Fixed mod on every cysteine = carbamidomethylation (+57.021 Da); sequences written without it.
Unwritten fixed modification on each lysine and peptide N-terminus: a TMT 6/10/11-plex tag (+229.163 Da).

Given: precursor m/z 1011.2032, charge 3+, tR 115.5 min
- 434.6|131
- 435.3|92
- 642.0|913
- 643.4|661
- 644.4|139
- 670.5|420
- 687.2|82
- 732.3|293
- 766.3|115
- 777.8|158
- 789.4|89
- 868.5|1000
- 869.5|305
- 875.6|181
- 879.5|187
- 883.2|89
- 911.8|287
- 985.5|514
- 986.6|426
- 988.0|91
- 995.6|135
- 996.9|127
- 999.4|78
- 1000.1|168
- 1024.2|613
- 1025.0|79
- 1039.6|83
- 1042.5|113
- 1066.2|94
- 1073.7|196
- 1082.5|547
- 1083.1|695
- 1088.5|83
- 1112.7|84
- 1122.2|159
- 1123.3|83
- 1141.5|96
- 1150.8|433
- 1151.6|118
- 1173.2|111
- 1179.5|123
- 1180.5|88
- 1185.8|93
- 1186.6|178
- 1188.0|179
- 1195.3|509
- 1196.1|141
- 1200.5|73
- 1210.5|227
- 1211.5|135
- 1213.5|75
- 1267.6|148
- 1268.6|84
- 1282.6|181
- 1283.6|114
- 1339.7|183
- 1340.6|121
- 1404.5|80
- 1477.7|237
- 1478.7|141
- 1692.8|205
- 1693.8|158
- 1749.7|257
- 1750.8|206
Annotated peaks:
643.4 y4+
868.5 y7+
1282.6 y11+
642.0 y11++
1339.7 y12+
670.5 y12++
777.8 y15++
883.2 y17++
911.8 y18++
995.6 y20++
1024.2 y21++
1150.8 y24++
1200.5 y25++
732.3 b6+
789.4 b7+
985.5 b9+
1042.5 b10+
1210.5 b12+
1267.6 b13+
1477.7 b15+
1692.8 b18+
1749.7 b19+
875.6 b19++
1082.5 b23++
1195.3 b26++
1141.5 y24-H2O++
1000.1 b22-H2O++
1073.7 y22++ or b23-H2O++
1122.2 y23++ or b24-H2O++
644.4 y4+ isotope
869.5 y7+ isotope
1211.5 b12+ isotope
1268.6 b13+ isotope
1283.6 y11+ isotope
1340.6 y12+ isotope
1478.7 b15+ isotope
1693.8 b18+ isotope
1750.8 b19+ isotope
Peptide: GSDGSVGPVGPAGPIGSAGPP[+15.9949]GFPGAP[+15.9949]GPK, probability 35%; alternatively other, probability 65%
Neutral mass: 3030.588 Da

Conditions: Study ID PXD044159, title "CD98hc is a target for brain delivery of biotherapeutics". Taxonomy: Homo sapiens. The proteins underwent trypsin digestion. Run on Orbitrap Fusion, fragmented with CID. Expect fragment mass errors of up to 0.5 m/z.